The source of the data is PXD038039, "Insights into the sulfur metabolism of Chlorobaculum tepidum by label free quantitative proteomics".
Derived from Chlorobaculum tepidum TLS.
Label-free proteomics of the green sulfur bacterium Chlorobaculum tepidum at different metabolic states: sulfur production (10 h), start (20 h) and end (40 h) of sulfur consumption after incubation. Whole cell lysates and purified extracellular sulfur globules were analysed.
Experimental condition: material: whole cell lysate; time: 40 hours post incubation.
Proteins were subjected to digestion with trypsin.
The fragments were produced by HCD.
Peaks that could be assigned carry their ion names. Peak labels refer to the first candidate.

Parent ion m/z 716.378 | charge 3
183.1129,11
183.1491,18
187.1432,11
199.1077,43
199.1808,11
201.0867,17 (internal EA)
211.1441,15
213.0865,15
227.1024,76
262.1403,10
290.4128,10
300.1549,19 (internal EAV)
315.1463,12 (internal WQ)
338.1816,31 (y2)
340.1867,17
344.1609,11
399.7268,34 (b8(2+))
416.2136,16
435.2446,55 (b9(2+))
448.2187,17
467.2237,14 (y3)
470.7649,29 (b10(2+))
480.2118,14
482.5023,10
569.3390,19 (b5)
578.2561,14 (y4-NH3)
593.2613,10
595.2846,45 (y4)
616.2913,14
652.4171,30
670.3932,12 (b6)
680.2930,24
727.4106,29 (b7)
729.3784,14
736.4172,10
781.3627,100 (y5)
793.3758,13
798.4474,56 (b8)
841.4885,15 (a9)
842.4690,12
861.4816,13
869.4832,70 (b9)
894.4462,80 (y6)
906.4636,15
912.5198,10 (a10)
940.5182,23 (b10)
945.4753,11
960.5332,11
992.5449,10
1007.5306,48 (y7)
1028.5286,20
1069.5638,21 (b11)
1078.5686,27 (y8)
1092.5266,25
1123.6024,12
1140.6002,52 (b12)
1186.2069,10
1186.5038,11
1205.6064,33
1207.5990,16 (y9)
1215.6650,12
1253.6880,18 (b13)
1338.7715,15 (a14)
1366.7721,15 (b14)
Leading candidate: RIEAVTGAAAEALLWQEYR (99%)
Calculated mass: 2146.1171 Da
Cleavages seen: 13 of 18
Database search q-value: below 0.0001
Taxon: Chlorobaculum tepidum